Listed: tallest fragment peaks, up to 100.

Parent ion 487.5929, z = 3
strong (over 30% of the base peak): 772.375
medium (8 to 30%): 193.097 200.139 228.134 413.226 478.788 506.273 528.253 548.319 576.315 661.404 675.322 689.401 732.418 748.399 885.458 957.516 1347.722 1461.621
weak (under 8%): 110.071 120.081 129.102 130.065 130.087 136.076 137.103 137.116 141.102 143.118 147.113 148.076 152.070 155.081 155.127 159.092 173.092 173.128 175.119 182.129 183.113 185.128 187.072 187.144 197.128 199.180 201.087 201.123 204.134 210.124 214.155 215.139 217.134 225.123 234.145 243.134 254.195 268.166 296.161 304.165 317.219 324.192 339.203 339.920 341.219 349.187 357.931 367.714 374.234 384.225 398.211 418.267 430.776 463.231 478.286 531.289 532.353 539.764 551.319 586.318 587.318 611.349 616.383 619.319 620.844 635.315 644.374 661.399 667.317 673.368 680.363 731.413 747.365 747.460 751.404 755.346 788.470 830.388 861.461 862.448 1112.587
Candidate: [+57.0215]-YKNILPFDHTR [very likely, 90%]
PTMs: carbamidomethylation on the N-terminus
Chemical formula: C67H101N19O18
Error: -0.2 ppm
Intensity explained: 41%
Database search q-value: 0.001
Protein match: Tyrosine-protein phosphatase non-receptor type 11 (PTPN11, Q06124)
Position in protein: 279-289
Organism: Homo sapiens
Residues the ladder does not order: H9-T10
What each peak is:
- 110.07: H immonium
- 120.08: F immonium
- 136.08: Y immonium
- 175.12: y1
- 193.10: a1
- 341.22: internal NIL
- 349.19: b2
- 413.23: y3
- 463.23: b3
- 528.25: y4
- 548.32: a4
- 576.32: b4
- 620.84: y10++
- 635.32: b10-NH3++
- 661.40: a5
- 675.32: y5
- 689.40: b5
- 755.35: y6-NH3
- 772.38: y6
- 885.46: y7
- 1112.59: y9

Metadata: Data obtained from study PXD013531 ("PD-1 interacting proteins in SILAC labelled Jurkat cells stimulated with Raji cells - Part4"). The sample is from Homo sapiens. The study identifies proteins that interact with PD-1 in Jurkat T cells expressing Twin-Strep-tagged PD-1 after contact with SILAC heavy-labelled Raji B cells, expressing or lacking PD-L1, that present the superantigen SEE. Cells were analysed before stimulation and after 2 min of stimulation, in three independent replicates. Conditions of this sample: strain: Jurkat T cells with heavy-labelled Raji B cells; material: PD-1-OST affinity-purified complexes from cell lysate; extract: Strep-Tactin affinity purification. Digestion: trypsin. Data acquired on Orbitrap Fusion Lumos. Peaks come from MaxQuant's processed lists, in which most multiply charged fragments are given as 1+.